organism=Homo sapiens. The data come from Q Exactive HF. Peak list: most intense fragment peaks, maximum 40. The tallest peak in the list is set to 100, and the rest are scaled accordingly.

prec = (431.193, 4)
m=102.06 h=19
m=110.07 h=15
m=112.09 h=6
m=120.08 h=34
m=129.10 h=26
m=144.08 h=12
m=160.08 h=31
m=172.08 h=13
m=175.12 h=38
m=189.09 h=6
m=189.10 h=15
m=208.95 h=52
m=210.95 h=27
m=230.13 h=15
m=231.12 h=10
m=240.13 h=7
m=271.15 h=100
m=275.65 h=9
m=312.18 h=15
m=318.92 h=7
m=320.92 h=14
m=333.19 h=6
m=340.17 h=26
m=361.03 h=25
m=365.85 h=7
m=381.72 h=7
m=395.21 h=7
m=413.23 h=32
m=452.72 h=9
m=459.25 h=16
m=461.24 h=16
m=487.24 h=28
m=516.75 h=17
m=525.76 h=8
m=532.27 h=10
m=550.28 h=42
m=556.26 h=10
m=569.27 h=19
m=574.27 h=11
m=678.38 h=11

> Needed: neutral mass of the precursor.
Taking the proton mass 1.00728 off the m/z and then multiplying by 4 gives 1720.743 Da.

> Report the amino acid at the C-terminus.
That is arginine (R).

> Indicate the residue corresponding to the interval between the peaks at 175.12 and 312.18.
Between the peaks lies a gap of 137.06, matching histidine (H), for which the residue mass is 137.06.

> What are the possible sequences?
  RNS[Phospho]FSENEKHTHR, 0.95

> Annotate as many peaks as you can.
* 102.06 = imm(E)
* 110.07 = imm(H)
* 112.09 = imm(R-NH3)
* 120.08 = imm(F)
* 175.12 = y1
* 271.15 = b2
* 275.65 = y4 2+
* 312.18 = y2
* 340.17 = b3-H3PO4
* 395.21 = y3-H2O
* 413.23 = y3
* 452.72 = y7-NH3 2+
* 461.24 = y7 2+
* 487.24 = b4-H3PO4
* 516.75 = y8-H2O 2+
* 525.76 = y8 2+
* 532.27 = y4-H2O
* 550.28 = y4
* 569.27 = y9 2+
* 574.27 = b5-H3PO4
* 678.38 = y5

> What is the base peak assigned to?
The ion at m/z 271.15 is b2, corresponding to the first 2 residues (RN), charge 1+.

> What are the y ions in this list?
y1, y2, y3, y4, y5, y7, y8 and y9.